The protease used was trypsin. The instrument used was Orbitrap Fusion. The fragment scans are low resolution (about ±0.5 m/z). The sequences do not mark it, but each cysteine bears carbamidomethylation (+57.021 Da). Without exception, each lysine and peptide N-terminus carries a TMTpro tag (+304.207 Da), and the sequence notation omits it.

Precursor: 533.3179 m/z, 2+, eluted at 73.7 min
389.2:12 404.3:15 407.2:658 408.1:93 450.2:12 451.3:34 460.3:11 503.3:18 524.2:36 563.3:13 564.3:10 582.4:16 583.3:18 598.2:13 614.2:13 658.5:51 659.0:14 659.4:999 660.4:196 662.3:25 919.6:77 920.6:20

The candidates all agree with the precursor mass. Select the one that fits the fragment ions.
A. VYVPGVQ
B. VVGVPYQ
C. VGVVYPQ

Option: B; peptide: VVGVPYQ. b and y ions with a match: 3 for A, 7 for B and 5 for C.

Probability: 98%
What each peak is: y3 (407.2) | y3 M+1 (408.1) | prec-H2O++ (524.2) | b4 (659.4) | b4 M+1 (660.4) | y6 (662.3) | b6 (919.6) | b6 M+1 (920.6)